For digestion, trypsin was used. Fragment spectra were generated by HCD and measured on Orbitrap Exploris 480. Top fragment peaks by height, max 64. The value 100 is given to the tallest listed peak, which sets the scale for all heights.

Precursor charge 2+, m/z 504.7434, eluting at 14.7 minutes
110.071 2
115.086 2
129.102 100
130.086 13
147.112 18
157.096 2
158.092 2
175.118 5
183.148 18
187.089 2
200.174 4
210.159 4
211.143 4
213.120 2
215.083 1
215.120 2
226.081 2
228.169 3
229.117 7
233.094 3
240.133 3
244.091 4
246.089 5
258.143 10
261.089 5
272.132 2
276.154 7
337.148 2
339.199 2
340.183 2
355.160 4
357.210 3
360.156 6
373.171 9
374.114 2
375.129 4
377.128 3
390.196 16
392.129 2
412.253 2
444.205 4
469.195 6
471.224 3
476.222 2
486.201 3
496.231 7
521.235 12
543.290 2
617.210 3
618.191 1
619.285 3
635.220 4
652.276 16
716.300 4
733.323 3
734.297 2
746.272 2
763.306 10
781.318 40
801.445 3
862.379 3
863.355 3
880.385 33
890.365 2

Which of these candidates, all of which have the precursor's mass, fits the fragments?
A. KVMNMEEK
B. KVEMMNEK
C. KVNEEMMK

The peptide is KVEMMNEK (B).

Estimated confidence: near certain
Annotated peaks:
* 129.102 = y1-H2O
* 781.318 = y6
* 880.385 = y7
* 147.112 = y1
* 390.196 = y3
* 652.276 = y5
* 130.086 = y1-NH3
* 521.235 = y4
* 763.306 = y6-H2O
* 258.143 = y2-H2O
* 373.171 = y3-NH3
* 496.231 = parent-NH3^2
* 229.117 = internal VE
* 276.154 = y2
* 360.156 = internal VEM
* 246.089 = internal MN
* 261.089 = internal EM
* 200.174 = a2
* 210.159 = b2-H2O
* 244.091 = internal NE
* 211.143 = b2-NH3
* 375.129 = internal MNE
* 716.300 = b6-NH3
* 862.379 = b7
* 863.355 = y7-NH3
* 233.094 = internal EM-CO
* 377.128 = internal MMN
* 619.285 = b5
* 228.169 = b2
* 357.210 = b3
* 471.224 = b4-NH3
* 340.183 = b3-NH3
* 392.129 = internal EMM
* 339.199 = b3-H2O
* 226.081 = internal NE-H2O